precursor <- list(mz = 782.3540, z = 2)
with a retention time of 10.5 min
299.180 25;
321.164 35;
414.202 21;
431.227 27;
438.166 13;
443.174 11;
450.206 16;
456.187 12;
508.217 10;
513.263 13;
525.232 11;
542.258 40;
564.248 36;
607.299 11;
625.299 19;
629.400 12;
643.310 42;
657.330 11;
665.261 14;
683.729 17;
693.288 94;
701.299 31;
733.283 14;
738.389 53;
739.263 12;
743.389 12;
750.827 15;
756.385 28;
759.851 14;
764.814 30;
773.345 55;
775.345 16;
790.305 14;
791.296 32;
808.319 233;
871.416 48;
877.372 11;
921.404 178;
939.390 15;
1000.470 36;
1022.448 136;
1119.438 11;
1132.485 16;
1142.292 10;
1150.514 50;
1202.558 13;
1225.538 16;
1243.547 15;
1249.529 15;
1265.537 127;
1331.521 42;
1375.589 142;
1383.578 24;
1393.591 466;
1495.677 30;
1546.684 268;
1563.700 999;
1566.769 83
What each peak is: {"y2": 321.164, "y3": 450.206, "y4": 564.248, "y5": 693.288, "y6": 808.319, "y7": 921.404, "y8": 1022.448, "y9": 1150.514, "y10": 1265.537, "y11": 1393.591, "b4": 414.202, "b5": 542.258, "b6": 643.310, "b7": 756.385, "b8": 871.416, "b9": 1000.470, "b11": 1243.547, "y6-H2O": 790.305, "y6-NH3": 791.296, "y9-H2O": 1132.485, "y11-H2O": 1375.589, "b5-NH3": 525.232, "b6-H2O": 625.299, "b7-H2O": 738.389, "b11-H2O": 1225.538, "p-H2O²⁺": 773.345, "p": 1563.700}
Sequence: AVQDQTLDENEC[+71.0371]K, 75%
Measured neutral mass: 1562.693 Da

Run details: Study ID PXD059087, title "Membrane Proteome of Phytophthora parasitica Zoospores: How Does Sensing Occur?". The sample originates from Phytophthora nicotianae. Sample details: material: zoospore flagella membrane fraction; time: zoospore stage; medium: V8 liquid medium, then 2% water agar for 7 days, zoospores released in water; extract: membrane-enriched (Mem-PER), SDS-PAGE gel band in-gel tryptic digest. Proteolysis was carried out with trypsin. Acquisition instrument: timsTOF Pro.